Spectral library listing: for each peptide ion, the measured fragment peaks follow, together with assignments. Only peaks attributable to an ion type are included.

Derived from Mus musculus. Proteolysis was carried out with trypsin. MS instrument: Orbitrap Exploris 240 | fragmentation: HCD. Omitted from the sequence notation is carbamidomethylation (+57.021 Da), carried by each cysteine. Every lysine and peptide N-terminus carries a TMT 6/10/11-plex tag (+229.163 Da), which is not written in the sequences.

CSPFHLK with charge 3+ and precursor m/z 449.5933
peak 110.07 100.0 imm H
peak 120.08 7.4 imm F
peak 230.17 27.5 tag ion
peak 313.71 6.5 y3^2
peak 376.28 65.5 y1
peak 390.20 8.0 b1
peak 477.23 31.4 b2
peak 489.36 51.8 y2
peak 626.42 10.8 y3
peak 693.36 20.0 a4
peak 721.35 23.7 b4
peak 756.46 32.7 y4-NH3
How sure: very high, 98%

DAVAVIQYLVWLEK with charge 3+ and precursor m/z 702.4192
peak 136.08 93.1 imm Y
peak 159.09 45.2 imm W
peak 230.17 100.0 tag ion
peak 242.15 14.0 int AVA
peak 376.28 38.9 y1
peak 487.31 13.1 a3
peak 505.32 39.9 y2
peak 586.34 26.6 b4
peak 618.40 26.7 y3
peak 685.41 70.4 b5
peak 798.49 20.2 b6
peak 804.48 33.7 y4
peak 926.55 29.0 b7
How sure: very high, 99%

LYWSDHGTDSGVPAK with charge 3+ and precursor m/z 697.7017
peak 110.07 47.1 imm H
peak 195.09 3.6 int HG
peak 230.17 17.1 tag ion
peak 272.69 5.6 y3^2
peak 315.26 4.6 a1
peak 343.25 8.1 b1
peak 376.28 27.5 y1
peak 411.16 1.9 int DHGT
peak 447.31 16.6 y2
peak 478.32 1.7 a2
peak 506.32 11.2 b2
peak 507.26 2.2 b6-H2O^2
peak 516.26 12.3 b6^2
peak 526.35 1.9 y3-H2O
peak 535.77 1.6 b7-H2O^2
peak 544.36 100.0 y3
peak 544.77 14.5 b7^2
peak 586.29 2.9 b8-H2O^2
peak 586.79 3.1 b8-H2O^2 M+1
peak 595.30 6.5 b8^2
peak 643.43 4.4 y4
peak 643.80 8.0 b9-H2O^2
peak 652.81 15.3 b9^2
peak 664.40 2.3 a3
peak 687.32 8.4 b10-H2O^2
peak 692.40 5.7 b3
peak 700.45 5.7 y5
peak 715.83 12.9 b11-H2O^2
peak 724.83 12.4 b11^2
peak 774.37 1.6 b12^2
peak 779.43 5.0 b4
peak 787.49 8.6 y6
peak 876.45 1.6 b5-H2O
peak 894.45 48.4 b5
peak 902.51 4.6 y7
peak 1003.52 1.5 a6
peak 1003.56 1.7 y8
peak 1031.51 4.9 b6
peak 1060.58 4.7 y9
peak 1088.53 1.6 b7
How sure: very high, 99%